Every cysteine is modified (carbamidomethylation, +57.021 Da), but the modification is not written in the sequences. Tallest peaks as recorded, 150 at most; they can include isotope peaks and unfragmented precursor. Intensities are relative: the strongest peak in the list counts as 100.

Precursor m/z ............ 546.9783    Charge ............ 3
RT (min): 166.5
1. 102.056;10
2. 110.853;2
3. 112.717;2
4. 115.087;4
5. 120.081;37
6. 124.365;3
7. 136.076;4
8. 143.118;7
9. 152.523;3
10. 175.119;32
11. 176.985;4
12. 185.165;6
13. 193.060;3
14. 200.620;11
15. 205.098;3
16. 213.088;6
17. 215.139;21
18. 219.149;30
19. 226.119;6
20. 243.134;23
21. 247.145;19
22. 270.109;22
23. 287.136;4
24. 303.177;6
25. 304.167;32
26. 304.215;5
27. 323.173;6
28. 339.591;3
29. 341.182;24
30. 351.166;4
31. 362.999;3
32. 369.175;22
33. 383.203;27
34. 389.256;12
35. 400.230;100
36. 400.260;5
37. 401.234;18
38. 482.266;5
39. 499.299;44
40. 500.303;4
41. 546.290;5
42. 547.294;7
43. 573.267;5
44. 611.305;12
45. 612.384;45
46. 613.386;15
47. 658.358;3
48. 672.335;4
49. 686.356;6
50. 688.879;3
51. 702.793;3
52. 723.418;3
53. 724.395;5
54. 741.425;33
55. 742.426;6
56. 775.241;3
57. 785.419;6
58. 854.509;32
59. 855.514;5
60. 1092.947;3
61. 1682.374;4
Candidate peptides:
1) VFGIPDGVLELVPQR [99%]
Mods: none | Explained intensity: 82% | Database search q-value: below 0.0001 | From protein: Basement membrane-specific heparan sulfate proteoglycan core protein (HSPG2, P98160) | Location: 488-502 | Species: Homo sapiens | Observed mass: 1637.913 Da | Termini: one end was not made by the enzyme | Stretches of unproven order: V1-F2, I4-G7
Ion assignments:
y3: 400.230
y5: 612.384
y4: 499.299
immonium F: 120.081
y6: 741.425
y7: 854.509
b3: 304.167
y1: 175.119
a2: 219.149
y3-NH3: 383.203
int LE: 243.134
int PDG: 270.109
int PDGV: 369.175
int LE-CO: 215.139
b2: 247.145
y3 M+1: 401.234
y5 M+1: 613.386
int PDGVLE: 611.305
y3++: 200.620
immonium E: 102.056
b8: 785.419
int PD: 213.088
b7: 686.356
y6 M+1: 742.426
int PQ: 226.119
y2: 303.177
y7 M+1: 855.514
y6-NH3: 724.395
y4 M+1: 500.303
y6-H2O: 723.418
int FG: 205.098
a7: 658.358

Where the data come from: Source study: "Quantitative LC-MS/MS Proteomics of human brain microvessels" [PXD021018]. The origin of the sample is Homo sapiens. Conditions of this sample: material: brain microvessels; extract: tryptic peptides (FASP). Digestion was done with trypsin. Spectra from Q Exactive HF, fragmentation method HCD.